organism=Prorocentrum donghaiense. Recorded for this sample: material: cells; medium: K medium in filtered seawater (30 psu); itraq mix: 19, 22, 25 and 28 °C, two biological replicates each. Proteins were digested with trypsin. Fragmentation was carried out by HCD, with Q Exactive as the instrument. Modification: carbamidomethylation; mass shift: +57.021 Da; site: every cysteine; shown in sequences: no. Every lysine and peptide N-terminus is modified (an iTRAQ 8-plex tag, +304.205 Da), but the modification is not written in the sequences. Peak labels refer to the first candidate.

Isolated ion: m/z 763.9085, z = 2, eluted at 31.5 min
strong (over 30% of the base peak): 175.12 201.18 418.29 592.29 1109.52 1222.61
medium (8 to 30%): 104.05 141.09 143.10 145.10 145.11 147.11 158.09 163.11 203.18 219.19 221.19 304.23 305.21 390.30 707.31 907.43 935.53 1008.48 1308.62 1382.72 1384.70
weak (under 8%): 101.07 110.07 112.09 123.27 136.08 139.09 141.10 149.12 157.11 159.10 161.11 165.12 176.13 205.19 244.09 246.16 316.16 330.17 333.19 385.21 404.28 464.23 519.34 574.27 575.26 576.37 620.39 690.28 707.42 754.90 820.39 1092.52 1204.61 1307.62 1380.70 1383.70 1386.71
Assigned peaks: 592.29 is y5, 1109.52 is y10, 418.29 is b1, 175.12 is y1, 1008.48 is y9, 390.30 is a1, 907.43 is y8, 935.53 is b6, 158.09 is y1-NH3, 707.31 is y6, 104.05 is imm(M), 575.26 is y5-NH3, 246.16 is y2, 754.90 is precursor-H2O++, 316.16 is y3-NH3, 333.19 is y3, 244.09 is internal-DQ, 820.39 is y7, 101.07 is imm(Q), 707.42 is b4, 464.23 is y4, 519.34 is b2, 690.28 is y6-NH3, 620.39 is b3, 112.09 is imm(R-NH3), 574.27 is y5-H2O, 157.11 is y1-H2O
Proposed sequence: LTTSIDQMSAR (prob. 0.99)
PTMs: only the fixed ones
Formula: C56[13C]7H111N18[15N]O22S
Calculated mass: 1525.8077 Da
Precursor mass error: -3.4 ppm
Cleavages seen: 10 of 10
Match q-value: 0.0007
Stretches of unproven order: none